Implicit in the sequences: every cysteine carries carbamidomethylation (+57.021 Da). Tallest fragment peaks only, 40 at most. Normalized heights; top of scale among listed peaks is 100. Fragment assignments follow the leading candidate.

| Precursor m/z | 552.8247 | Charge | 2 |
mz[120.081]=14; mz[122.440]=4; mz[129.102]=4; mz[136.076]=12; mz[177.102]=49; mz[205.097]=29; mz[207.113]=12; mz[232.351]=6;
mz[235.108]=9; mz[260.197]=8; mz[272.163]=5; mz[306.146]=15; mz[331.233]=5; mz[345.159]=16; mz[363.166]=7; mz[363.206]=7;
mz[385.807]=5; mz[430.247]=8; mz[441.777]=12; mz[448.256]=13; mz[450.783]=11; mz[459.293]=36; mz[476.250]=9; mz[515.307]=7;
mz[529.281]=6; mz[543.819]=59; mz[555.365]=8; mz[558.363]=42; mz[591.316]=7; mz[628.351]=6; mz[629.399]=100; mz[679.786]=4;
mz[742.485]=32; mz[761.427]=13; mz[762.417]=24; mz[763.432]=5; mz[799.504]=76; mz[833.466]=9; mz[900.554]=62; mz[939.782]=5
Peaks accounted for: {"y2": 260.197, "y3": 331.233, "y5": 459.293, "y6": 558.363, "y7": 629.399, "y8": 742.485, "y9": 799.504, "y10": 900.554, "y10 2+": 450.783, "b2": 205.097, "b3": 306.146, "b4": 363.166, "b5": 476.250, "y1-H2O": 129.102, "y10-H2O 2+": 441.777, "y11-H2O 2+": 515.307, "b4-H2O": 345.159, "b6-H2O": 529.281, "b7-H2O": 628.351, "a2": 177.102, "a5": 448.256, "parent-H2O 2+": 543.819, "internal-TGL": 272.163, "imm F": 120.081}
Putative peptide: GFTGLAVGAALK (0.99)
PTMs: none; Formula: C51H85N13O14; Monoisotopic mass: 1103.6339 Da; Cleavages seen: 8 of 11; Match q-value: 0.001; Species: Saccharomyces cerevisiae; Peptide ends: one end was not made by the enzyme; Residues the ladder does not order: G1-F2, G8-A9, L11-K12

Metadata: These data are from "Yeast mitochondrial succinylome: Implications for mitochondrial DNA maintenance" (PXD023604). Sample species: Saccharomyces cerevisiae. Mitoplast proteins acetone-precipitated, reduced, alkylated, trypsin-digested, oxidised with H2O2, C18 SPE; 5% kept for protein background, 95% enriched with anti-succinyllysine antibody resin; LC-MS/MS on LTQ Orbitrap Elite. Sample details: material: mitochondria (mitoplasts); genotype: wild type; extract: anti-succinyllysine enrichment. Digestion: trypsin. The measurements used LTQ Orbitrap Elite as the mass spectrometer and HCD for fragmentation.